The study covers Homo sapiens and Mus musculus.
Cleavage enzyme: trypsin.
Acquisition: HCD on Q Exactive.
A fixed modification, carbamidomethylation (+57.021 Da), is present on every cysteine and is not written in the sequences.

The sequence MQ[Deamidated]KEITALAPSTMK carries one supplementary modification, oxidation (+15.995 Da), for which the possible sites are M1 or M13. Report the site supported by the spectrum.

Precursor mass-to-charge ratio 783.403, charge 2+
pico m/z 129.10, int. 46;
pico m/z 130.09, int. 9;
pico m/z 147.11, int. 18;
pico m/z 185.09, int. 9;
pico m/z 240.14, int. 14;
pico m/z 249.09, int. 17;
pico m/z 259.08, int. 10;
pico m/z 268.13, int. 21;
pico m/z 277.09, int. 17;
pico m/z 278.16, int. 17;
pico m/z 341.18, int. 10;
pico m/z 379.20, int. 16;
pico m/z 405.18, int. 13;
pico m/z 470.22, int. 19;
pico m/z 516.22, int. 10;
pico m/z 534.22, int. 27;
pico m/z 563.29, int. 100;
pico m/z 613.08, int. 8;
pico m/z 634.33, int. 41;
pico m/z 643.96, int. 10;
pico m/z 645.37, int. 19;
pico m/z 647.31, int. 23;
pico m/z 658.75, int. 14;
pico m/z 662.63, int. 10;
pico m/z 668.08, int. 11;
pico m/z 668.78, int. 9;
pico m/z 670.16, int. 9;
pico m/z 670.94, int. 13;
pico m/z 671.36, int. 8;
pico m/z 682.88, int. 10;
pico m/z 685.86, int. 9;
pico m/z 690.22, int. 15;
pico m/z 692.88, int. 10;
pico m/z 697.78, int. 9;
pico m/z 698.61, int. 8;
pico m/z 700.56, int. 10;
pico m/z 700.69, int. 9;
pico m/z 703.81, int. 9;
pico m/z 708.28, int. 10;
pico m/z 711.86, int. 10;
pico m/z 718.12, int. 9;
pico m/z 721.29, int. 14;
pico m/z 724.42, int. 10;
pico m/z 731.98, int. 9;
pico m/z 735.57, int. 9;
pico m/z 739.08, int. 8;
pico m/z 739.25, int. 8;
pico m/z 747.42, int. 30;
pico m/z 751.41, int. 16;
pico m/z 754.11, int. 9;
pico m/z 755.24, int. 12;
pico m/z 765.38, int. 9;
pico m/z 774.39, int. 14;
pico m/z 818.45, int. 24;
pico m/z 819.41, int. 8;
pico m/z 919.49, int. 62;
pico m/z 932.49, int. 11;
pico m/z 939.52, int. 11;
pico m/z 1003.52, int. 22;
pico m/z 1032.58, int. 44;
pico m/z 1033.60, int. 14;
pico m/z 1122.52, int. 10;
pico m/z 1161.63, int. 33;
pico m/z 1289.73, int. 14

Take y5 at 563.29, y9 at 919.49 and y10 at 1032.58: this evidence fits M1 and not M13. The site is M1: M[Oxidation]Q[Deamidated]KEITALAPSTMK.

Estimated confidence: confident, 99%
Explained peaks: 129.10: y1-H2O | 130.09: y1-NH3 | 147.11: y1 | 185.09: internal PS | 249.09: a2 | 259.08: b2-H2O | 277.09: b2 | 278.16: y2 | 341.18: b3-CH4SO | 379.20: y3 | 405.18: b3 | 470.22: b4-CH4SO | 516.22: b4-H2O | 534.22: b4 | 563.29: y5 | 634.33: y6 | 645.37: y12 2+ | 647.31: b5 | 747.42: y7 | 774.39: parent-H2O 2+ | 818.45: y8 | 919.49: y9 | 932.49: b8 | 939.52: b9-CH4SO | 1003.52: b9 | 1032.58: y10 | 1161.63: y11 | 1289.73: y12